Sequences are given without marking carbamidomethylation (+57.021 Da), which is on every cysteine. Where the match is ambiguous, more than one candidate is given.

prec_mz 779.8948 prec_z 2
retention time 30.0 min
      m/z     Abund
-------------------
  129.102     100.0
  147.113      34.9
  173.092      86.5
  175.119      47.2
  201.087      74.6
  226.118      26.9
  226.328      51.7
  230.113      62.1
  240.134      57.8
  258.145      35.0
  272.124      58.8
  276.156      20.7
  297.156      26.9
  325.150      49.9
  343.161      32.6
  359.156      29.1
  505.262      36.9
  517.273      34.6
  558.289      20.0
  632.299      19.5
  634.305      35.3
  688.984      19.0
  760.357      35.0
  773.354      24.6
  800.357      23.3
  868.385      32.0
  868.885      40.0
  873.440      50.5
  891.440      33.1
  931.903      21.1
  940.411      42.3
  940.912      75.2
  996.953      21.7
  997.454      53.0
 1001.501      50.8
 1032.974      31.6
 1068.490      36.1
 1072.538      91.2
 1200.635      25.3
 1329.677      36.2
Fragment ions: 175.12 y1 | 517.27 y4 | 632.30 y5 | 760.36 y6 | 873.44 y7 | 1001.50 y8 | 1072.54 y9 | 1200.64 y10 | 1329.68 y11 | 230.11 b2 | 359.16 b3 | 558.29 b5 | 343.16 internal DLN
Ranking:
1. TQEKAQLQDLNDR, confident, 99%
Modifications: none | Formula: C63H107N21O25 | Monoisotopic mass: 1557.7747 Da | Bonds covered: 9 of 12 | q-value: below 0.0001 | From protein: Neurofilament light polypeptide (Nefl, P19527) | Position in protein: 88-100 | Species: Rattus norvegicus | Measured neutral mass: 1557.775 Da

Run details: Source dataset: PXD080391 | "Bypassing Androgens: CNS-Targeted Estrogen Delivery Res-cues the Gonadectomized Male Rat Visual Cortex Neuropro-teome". This one is from Rattus norvegicus. Experimental condition: strain: Brown Norway; material: visual cortex. The digestion used trypsin. Spectrometer: Orbitrap Exploris 480.